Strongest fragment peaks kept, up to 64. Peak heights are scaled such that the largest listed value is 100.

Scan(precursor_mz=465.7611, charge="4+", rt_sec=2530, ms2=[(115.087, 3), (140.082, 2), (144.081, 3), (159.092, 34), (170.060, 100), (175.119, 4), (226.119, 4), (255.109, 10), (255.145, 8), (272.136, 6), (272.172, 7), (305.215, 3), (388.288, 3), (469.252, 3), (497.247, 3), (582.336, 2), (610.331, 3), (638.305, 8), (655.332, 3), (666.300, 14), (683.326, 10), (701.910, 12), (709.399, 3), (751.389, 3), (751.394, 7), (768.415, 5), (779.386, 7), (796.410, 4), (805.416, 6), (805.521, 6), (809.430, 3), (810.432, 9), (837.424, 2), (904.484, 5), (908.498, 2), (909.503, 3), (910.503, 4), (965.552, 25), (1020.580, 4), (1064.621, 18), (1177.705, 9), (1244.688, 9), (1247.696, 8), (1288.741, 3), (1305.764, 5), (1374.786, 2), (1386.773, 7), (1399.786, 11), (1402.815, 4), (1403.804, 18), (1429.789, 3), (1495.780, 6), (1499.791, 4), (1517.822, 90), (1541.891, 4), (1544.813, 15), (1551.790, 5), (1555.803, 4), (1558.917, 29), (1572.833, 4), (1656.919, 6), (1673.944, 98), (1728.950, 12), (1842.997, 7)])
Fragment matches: 1673.944 y11, 159.092 Imm-W, 1558.917 y10, 965.552 y5, 1064.621 y6, 666.300 b5-NH3, 701.910 y9++, 683.326 b5, 1177.705 y7, 255.145 y2-NH3, 272.172 y2, 779.386 b6-NH3, 1656.919 y11-NH3, 805.521 y4, 272.136 int(DR), 768.415 a6, 1305.764 y8, 226.119 int(PQ), 1541.891 y10-NH3, 175.119 y1, 796.410 b6, 1402.815 y9, 1288.741 y8-NH3, 497.247 int(DRPQ), 655.332 a5, 305.215 cleaved tag
Candidate: WDRPQIVC[+57.0215]TK[+304.2071]PR
Posterior probability: 99%
Mods: carbamidomethylation on C8 and a TMTpro tag on K10; Chemical formula: C76[13C]7H135N23[15N]2O21S; Theoretical neutral mass: 1859.0161 Da; Share of listed intensity explained: 46%; Bonds covered: 10 of 11; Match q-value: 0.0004; Protein match: Neurocan core protein (Ncan, P55067); Protein's organism: Rattus norvegicus; Observed mass: 1859.015 Da; Order taken from the database: T9-K10

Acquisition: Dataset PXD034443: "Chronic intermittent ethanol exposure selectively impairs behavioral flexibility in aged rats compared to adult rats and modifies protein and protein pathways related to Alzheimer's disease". Sample: Rattus norvegicus. Sample conditions: material: hippocampus; time: young adult (8 weeks old at start); tmt mix: ethanol gavage and water gavage rats; fraction: 3. Proteolytic enzyme: trypsin. Instrument used: Q Exactive HF.